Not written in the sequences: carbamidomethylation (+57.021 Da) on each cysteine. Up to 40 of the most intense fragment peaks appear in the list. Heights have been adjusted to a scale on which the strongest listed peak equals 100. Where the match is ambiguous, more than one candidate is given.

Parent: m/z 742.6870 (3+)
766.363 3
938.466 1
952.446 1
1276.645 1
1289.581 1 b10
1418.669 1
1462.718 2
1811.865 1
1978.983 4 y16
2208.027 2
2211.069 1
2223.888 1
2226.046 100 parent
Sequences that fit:
1. CSYDEHAK[hydroxyisobutyryl]LVQEVTDFAK, 0.35
Measured neutral mass: 2225.039 Da

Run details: Sample source (organism): Mus musculus. Sample conditions: material: kidney. Peptides were generated by digestion with trypsin. The data come from timsTOF Pro. Peaks come from MaxQuant's processed lists, in which most multiply charged fragments are given as 1+.